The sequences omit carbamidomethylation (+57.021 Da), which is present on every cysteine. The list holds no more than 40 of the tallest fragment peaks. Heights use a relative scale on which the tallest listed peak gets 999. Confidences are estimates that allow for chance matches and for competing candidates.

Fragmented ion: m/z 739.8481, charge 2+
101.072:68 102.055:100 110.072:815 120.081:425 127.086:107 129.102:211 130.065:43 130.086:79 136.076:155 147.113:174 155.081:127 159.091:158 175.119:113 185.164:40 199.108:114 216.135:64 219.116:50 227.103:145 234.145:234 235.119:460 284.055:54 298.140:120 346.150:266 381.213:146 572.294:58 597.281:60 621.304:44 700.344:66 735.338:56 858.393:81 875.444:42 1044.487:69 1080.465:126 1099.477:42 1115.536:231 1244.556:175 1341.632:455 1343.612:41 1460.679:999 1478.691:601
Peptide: HPEASVNFSEFSK
Estimated probability: 99%
Formula: C66H95N17O22 | Theoretical neutral mass: 1477.6838 Da | Precursor error: -1.4 ppm | Cleavages seen: 10 of 12 | Protein match: High mobility group box 1b (hmgb1b, X1WFI9) | Organism: Danio rerio
Fragment assignments:
101.072 68 unassigned
102.055 100 Imm-E
110.072 815 Imm-H
120.081 425 Imm-F
127.086 107 unassigned
129.102 211 y_1-H2O
130.065 43 unassigned
130.086 79 y_1-NH3
136.076 155 unassigned
147.113 174 y_1
155.081 127 unassigned
159.091 158 unassigned
175.119 113 unassigned
185.164 40 unassigned
199.108 114 internal PE-CO
216.135 64 y_2-H2O
219.116 50 unassigned
227.103 145 internal PE
234.145 234 y_2
235.119 460 b_2
284.055 54 unassigned
298.140 120 internal PEA
346.150 266 b_3-H2O
381.213 146 y_3
572.294 58 unassigned
597.281 60 y_5
621.304 44 b_6
700.344 66 unassigned
735.338 56 b_7
858.393 81 y_7
875.444 42 unassigned
1044.487 69 y_9
1080.465 126 b_10-H2O
1099.477 42 unassigned
1115.536 231 y_10
1244.556 175 y_11
1341.632 455 y_12
1343.612 41 unassigned
1460.679 999 unassigned
1478.691 601 precursor

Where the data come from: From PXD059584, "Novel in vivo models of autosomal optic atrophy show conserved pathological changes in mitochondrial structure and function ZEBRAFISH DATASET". The sample analysed here came from Danio rerio. Sample details: material: larval heads. Protease: trypsin. The experiment used Q Exactive as its mass spectrometer. Fragment m/z values are singly charged equivalents where a charge could be assigned, and as recorded otherwise.